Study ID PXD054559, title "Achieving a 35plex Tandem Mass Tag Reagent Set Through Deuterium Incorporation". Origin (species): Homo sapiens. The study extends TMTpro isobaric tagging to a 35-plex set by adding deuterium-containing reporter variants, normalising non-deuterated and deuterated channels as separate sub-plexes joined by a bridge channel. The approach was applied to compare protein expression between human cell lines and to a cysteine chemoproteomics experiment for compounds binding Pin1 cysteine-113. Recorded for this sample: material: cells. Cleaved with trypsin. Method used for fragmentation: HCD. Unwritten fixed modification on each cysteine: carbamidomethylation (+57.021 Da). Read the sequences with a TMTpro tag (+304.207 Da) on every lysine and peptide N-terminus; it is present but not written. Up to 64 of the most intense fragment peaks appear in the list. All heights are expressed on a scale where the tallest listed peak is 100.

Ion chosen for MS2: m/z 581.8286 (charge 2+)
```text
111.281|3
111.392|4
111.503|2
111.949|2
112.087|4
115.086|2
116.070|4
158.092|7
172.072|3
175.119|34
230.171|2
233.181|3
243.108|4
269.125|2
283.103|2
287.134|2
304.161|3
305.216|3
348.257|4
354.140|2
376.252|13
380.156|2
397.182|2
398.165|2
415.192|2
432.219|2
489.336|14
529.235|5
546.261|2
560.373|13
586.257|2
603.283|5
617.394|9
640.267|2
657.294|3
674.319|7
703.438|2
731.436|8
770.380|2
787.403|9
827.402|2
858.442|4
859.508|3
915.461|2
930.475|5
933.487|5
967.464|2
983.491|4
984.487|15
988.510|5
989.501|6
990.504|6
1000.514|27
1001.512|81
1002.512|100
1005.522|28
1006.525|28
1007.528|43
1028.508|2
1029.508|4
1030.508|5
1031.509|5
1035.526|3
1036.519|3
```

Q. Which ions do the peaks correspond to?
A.
ion	m/z
y1+ +R	175.119
y2+ +E	304.161
y3+ +Q	432.219
y4+ +N	546.261
y5+ +G	603.283
y6+ +A	674.319
y7+ +L	787.403
b1+ +A	376.252
b2+ +L	489.336
b3+ +A	560.373
b4+ +G	617.394
b5+ +N	731.436
y1-NH3+	158.092
y2-NH3+	287.134
y3-NH3+	415.192
y4-NH3+	529.235
y5-NH3+	586.257
y6-NH3+	657.294
y7-NH3+	770.380
a1+	348.257
a5+	703.438
AGN internal	243.108
Imm-R-NH3	112.087
tag ion	305.216

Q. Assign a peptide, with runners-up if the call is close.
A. ALAGNQER, firm

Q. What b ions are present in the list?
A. b1, b2, b3, b4 and b5.

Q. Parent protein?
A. Alpha-2-macroglobulin (A2M, Q7SIH1, Bos taurus), residues 1192 to 1199.

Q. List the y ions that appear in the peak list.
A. y1, y2, y3, y4, y5, y6 and y7.

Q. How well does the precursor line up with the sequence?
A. The calculated m/z comes out at 581.8286, for an error of 0.0 ppm.